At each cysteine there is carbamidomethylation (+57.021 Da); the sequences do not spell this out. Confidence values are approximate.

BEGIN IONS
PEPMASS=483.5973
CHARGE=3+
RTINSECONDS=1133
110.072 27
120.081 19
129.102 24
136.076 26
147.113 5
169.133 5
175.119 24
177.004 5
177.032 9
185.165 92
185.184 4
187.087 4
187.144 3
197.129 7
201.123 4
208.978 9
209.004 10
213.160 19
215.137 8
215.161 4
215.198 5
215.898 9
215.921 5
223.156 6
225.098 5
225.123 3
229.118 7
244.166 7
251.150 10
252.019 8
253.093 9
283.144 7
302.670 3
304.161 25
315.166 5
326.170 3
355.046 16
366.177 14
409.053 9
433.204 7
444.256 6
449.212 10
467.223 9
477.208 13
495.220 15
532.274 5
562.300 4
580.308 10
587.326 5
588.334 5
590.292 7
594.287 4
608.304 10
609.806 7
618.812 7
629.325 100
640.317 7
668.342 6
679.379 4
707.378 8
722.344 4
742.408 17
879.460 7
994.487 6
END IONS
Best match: LVELDHLPVEER [99%]
Calculated monoisotopic mass: 1447.7671 Da; Precursor mass error: +2.1 ppm; Share of listed intensity explained: 60%; Backbone bonds with an ion: 10 of 11; Neutral mass: 1447.770 Da; Order not shown by the fragments: E3-L4
Labelled peaks: 110.07 [imm(H)] | 169.13 [PV-CO internal] | 175.12 [y1+] | 185.17 [a2+] | 197.13 [PV internal] | 201.12 [VE-CO internal] | 213.16 [b2+] | 223.16 [HL-CO internal] | 225.10 [DH-CO internal] | 229.12 [VE internal] | 251.15 [HL internal] | 253.09 [DH internal] | 304.16 [y2+] | 315.17 [y5++] | 326.17 [PVE internal] | 366.18 [LDH internal] | 433.20 [y3+] | 495.22 [ELDH internal] | 532.27 [y4+] | 609.81 [y10-H2O++] | 618.81 [y10++] | 629.33 [y5+] | 668.34 [y11++] | 679.38 [a6+] | 707.38 [b6+] | 742.41 [y6+] | 879.46 [y7+] | 994.49 [y8+]

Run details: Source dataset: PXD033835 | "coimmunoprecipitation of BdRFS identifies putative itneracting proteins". Species sampled: Brachypodium distachyon. Recorded for this sample: material: leaf; health: healthy; extract: co-immunoprecipitation eluate, in-gel trypsin digest. Proteolytic enzyme: trypsin. Mass spectrometer Q Exactive HF, fragmentation HCD.